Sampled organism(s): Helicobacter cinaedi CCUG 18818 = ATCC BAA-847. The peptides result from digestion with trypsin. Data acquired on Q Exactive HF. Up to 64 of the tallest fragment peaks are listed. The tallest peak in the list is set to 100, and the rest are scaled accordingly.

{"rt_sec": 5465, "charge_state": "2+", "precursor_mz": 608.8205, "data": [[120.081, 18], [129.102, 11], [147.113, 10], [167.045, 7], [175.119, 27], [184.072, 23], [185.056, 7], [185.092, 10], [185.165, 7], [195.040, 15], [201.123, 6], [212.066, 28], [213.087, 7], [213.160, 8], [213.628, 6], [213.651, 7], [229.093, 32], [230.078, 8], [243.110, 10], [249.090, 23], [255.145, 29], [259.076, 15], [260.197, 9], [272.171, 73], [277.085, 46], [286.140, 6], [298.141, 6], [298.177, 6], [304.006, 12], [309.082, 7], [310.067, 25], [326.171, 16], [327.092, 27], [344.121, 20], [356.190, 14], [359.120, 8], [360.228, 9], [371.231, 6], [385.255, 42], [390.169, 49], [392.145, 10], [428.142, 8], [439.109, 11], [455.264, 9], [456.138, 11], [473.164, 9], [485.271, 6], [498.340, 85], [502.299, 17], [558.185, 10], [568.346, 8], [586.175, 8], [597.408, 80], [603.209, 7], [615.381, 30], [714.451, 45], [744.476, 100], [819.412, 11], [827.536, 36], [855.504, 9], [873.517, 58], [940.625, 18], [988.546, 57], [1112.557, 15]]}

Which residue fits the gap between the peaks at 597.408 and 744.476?
The difference is 147.068, which corresponds to phenylalanine (F), residue mass 147.068.

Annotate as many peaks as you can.
175.119 [y1 +R], 272.171 [y2 +P], 385.255 [y3 +I], 498.340 [y4 +I], 597.408 [y5 +V], 744.476 [y6 +F], 873.517 [y7 +E], 988.546 [y8 +D], 229.093 [b2 +NN], 344.121 [b3 +D], 473.164 [b4 +E], 255.145 [y2-NH3], 855.504 [y7-H2O], 212.066 [b2-NH3], 327.092 [b3-NH3], 456.138 [b4-NH3], 603.209 [b5-NH3], 185.165 [internal VI-CO], 213.160 [internal VI], 230.078 [internal ND], 359.120 [internal NDE], 360.228 [internal FVI], 392.145 [internal DEF], 120.081 [imm. F]

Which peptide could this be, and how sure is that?
NNDEFVIIPR - confident, 99%

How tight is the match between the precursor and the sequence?
The theoretical m/z is 608.8197, which gives an error of +1.4 ppm.

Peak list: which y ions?
y1, y2, y3, y4, y5, y6, y7 and y8.

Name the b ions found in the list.
b2, b3 and b4.

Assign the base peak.
The identity of the m/z 744.476 peak is y6: the last 6 residues (FVIIPR), charge 1+.